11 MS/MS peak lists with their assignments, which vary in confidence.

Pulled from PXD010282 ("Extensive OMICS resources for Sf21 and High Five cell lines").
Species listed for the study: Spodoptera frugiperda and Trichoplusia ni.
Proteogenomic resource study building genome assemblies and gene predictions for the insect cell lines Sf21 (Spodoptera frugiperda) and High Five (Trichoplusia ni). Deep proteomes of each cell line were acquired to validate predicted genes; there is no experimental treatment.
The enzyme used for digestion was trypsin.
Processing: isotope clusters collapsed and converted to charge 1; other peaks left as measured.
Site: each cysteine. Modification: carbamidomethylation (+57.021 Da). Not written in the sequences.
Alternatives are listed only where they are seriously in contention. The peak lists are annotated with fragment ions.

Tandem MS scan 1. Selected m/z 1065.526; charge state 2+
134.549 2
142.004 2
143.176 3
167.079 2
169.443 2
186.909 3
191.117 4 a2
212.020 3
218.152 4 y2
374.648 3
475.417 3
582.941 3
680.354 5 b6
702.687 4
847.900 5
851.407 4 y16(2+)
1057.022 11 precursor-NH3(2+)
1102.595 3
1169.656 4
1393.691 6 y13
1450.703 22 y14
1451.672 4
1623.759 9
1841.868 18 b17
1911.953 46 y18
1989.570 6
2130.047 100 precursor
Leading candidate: AFPINHGPTTPDTLLEDAAK + a sodium ion in place of a proton (+21.982 Da) (site open) (confidence 40%)

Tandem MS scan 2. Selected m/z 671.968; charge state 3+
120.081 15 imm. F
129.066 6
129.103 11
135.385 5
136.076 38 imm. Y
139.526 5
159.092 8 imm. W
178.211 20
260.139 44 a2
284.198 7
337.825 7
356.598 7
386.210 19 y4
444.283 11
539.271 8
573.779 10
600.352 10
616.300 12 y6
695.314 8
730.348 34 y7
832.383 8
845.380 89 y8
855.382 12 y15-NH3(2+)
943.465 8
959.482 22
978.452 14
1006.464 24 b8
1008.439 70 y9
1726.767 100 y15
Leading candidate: TWGRPCTFYN(+0.98)NTEGGPR (confidence 90%)

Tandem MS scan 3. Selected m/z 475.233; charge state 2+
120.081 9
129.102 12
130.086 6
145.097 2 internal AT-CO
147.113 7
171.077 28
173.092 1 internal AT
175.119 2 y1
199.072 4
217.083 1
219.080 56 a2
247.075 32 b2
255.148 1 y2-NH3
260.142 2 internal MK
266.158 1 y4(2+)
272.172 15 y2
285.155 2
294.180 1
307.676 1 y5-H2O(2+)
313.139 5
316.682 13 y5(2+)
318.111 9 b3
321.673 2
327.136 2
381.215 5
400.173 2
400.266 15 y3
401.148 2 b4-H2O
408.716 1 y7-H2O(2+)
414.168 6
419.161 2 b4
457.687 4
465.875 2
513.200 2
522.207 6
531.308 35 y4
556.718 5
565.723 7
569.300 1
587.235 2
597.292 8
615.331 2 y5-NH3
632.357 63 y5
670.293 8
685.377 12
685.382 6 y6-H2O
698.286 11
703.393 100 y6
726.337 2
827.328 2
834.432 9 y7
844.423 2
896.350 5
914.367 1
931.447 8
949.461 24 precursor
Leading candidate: DMATMKPR (confidence 99%)

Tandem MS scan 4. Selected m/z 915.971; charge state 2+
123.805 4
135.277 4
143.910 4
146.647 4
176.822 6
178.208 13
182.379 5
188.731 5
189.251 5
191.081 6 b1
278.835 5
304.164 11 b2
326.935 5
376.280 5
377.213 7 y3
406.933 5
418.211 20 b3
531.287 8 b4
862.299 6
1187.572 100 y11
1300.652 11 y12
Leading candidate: (+43.01)-FLNILPSSLSSHDTTR (confidence 40%)

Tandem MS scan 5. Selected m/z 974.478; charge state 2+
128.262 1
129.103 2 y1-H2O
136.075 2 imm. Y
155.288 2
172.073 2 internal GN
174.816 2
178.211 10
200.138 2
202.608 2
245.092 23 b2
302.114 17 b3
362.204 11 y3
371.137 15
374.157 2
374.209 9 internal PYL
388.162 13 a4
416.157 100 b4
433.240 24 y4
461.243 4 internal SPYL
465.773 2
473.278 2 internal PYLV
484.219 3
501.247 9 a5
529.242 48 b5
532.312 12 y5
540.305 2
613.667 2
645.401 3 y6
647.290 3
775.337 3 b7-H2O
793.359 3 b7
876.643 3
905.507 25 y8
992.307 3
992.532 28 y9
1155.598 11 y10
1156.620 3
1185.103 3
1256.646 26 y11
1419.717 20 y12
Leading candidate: FN(-17.03)GNLYTYSPYLVASQK (confidence 70%)

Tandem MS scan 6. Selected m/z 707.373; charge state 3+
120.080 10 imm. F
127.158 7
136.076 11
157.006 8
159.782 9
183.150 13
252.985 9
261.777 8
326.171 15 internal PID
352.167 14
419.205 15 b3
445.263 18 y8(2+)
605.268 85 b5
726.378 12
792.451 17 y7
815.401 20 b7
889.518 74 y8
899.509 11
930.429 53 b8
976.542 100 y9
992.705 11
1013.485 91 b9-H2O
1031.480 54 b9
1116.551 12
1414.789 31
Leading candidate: RFN(+0.98)GEPIDTISPTLGFNIK (confidence 90%)

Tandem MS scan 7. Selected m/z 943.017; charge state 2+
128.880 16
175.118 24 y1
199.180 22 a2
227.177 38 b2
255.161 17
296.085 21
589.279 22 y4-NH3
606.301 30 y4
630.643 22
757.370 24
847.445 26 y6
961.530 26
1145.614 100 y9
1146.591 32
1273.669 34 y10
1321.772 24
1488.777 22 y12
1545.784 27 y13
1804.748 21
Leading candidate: ILLGSQQGQLQLW(+31.99)NVR (confidence 45%); or ILLGSQQGQLQIW(+31.99)NVR (confidence 45%)

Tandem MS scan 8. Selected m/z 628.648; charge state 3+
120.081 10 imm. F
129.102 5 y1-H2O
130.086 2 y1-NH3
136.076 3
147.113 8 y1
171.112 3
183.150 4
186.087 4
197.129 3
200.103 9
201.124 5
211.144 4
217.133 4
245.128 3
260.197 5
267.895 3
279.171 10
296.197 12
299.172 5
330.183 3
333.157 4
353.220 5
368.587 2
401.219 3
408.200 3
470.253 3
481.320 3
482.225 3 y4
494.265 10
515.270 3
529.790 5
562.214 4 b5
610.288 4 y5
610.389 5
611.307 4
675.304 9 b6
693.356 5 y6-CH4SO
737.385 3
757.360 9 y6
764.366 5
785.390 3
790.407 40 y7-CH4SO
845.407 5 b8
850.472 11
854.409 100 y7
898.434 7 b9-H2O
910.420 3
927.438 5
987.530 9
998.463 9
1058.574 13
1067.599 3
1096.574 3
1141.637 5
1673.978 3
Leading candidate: MDDTVILGALPFQSM(+15.99)TK picked at isotope +1 (confidence 99%)

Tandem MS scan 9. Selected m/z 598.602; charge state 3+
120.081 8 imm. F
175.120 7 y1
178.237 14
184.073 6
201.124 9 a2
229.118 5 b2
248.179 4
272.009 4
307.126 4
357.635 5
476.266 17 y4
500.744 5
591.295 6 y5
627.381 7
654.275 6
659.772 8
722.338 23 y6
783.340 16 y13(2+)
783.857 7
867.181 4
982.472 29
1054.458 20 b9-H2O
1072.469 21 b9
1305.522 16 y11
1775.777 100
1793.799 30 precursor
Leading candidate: EVFIPVFSDMDVAMR and a calcium ion in place of two protons (+37.947 Da), position not fixed by the fragments (confidence 40%)

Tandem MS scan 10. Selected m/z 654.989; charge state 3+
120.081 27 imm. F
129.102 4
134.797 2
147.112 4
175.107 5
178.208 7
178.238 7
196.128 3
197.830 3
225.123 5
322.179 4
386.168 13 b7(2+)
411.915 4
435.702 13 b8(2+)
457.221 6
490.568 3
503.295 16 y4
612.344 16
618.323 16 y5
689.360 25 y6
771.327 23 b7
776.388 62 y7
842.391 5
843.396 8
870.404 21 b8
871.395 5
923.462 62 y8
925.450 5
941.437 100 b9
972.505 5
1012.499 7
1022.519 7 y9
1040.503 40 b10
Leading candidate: PDDRSEAVAVFSADTLNR (confidence 90%)

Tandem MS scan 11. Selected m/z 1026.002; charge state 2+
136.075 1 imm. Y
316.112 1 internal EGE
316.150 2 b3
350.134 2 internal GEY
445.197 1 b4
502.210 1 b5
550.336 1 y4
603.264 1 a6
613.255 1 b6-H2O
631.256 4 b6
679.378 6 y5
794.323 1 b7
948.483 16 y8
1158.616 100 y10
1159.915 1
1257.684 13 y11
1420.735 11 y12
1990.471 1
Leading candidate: SDIEGEYVPLPGDEVIYR (confidence 99%)